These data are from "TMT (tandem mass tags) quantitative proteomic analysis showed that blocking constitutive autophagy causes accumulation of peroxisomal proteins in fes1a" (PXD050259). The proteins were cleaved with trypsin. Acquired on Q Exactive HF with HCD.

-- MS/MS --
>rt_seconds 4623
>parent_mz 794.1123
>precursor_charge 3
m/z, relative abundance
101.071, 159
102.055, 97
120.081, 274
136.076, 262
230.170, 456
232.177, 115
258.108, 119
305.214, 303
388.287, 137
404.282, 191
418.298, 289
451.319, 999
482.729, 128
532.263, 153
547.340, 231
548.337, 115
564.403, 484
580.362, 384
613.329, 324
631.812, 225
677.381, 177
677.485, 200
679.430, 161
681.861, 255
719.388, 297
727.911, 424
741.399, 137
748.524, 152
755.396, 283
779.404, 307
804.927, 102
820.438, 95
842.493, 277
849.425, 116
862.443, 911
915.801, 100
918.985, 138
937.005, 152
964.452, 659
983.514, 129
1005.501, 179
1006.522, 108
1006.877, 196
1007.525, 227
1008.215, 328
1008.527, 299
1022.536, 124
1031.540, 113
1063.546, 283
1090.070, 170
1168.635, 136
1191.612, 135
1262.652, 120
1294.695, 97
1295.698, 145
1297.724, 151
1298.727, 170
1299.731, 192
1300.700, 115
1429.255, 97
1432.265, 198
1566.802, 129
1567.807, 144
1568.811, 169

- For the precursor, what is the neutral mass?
  The value is 2379.315 Da, the product of (m/z − 1.00728) and 3.

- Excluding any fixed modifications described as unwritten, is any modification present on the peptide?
  Yes - a TMTpro tag on the N-terminus and a TMTpro tag on K17.

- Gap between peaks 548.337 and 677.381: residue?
  The observed gap, 129.044, agrees with the residue mass of glutamate (E), 129.043.

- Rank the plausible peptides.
  [TMTpro]-VGSEGDDVQALQEALLK[TMTpro] [99%]

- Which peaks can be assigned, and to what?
  y1 = 451.32, b7 = 964.45, y2 = 564.40, intact tag = 305.21, y3 = 677.49, b1 = 404.28, b4 = 677.38, imm(Q) = 101.07, y4 = 748.52, b6 = 849.43, b3 = 548.34, imm(E) = 102.06

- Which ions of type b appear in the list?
  b1, b3, b4, b6 and b7.